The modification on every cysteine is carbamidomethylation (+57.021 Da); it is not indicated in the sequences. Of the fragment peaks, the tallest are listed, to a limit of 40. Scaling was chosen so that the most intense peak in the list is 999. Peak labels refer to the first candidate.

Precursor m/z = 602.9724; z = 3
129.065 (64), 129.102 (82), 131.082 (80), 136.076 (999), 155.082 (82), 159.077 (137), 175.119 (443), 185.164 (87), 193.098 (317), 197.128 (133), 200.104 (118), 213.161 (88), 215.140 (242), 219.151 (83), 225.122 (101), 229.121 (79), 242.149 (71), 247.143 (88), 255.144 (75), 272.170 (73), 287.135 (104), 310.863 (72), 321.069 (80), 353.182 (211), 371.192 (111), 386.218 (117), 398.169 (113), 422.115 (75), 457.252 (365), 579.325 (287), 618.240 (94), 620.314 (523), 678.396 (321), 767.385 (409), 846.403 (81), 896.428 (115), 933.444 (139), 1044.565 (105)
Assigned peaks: y1 +R 175.119; y2 +P 272.170; y3 +N 386.218; y4 +A 457.252; y5 +Y 620.314; y6 +F 767.385; y7 +E 896.428; b3 +ELQ 371.192; y2-17 255.144; b2-18 225.122; b3-18 353.182; a2 215.140; internal LV-28 185.164; internal AQ 200.104; internal LV 213.161; internal VE 229.121; internal LQ 242.149; imm(Y) 136.076
Match: ELQLVEAQEFYANPR (0.99)
Mass error: +0.3 ppm
Intensity explained: 62%
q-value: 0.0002
Measured neutral mass: 1805.895 Da

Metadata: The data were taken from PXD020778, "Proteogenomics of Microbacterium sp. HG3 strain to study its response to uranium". The biological source of the sample is Microbacterium sp. Proteins were subjected to digestion with trypsin. MS instrument: Q Exactive HF.